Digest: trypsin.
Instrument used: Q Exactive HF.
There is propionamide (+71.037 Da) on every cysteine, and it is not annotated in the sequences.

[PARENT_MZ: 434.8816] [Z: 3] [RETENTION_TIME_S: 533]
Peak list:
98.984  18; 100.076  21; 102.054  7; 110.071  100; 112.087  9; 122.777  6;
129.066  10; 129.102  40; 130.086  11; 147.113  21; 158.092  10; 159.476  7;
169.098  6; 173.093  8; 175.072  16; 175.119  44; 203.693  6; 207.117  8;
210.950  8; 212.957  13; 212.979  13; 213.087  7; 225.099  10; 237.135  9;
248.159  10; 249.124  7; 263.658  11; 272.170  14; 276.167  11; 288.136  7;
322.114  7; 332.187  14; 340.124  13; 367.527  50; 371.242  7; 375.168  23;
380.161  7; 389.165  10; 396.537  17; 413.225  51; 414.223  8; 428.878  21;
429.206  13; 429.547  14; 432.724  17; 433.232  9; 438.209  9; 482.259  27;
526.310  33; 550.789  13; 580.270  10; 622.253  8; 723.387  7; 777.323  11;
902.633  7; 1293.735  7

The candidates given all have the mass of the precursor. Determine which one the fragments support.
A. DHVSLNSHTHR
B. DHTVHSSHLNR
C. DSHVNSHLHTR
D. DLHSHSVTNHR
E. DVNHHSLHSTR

Option: C; peptide: DSHVNSHLHTR.

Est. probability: 0.99
Ions assigned: 175.12 -> y1; 276.17 -> y2; 413.23 -> y3; 207.12 -> y3++; 526.31 -> y4; 263.66 -> y4++; 332.19 -> y5++; 432.72 -> y7++; 482.26 -> y8++; 550.79 -> y9++; 367.53 -> y9+++; 396.54 -> y10+++; 340.12 -> b3; 777.32 -> b7; 389.17 -> b7++; 158.09 -> y1-NH3; 322.11 -> b3-H2O; 622.25 -> b6-H2O; 380.16 -> b7-H2O++; 175.07 -> a2; 428.88 -> precursor-H2O+++; 429.21 -> precursor-NH3+++; 225.10 -> int(SH); 237.14 -> int(HV); 438.21 -> int(SHVN); 110.07 -> Imm-H; 112.09 -> Imm-R-NH3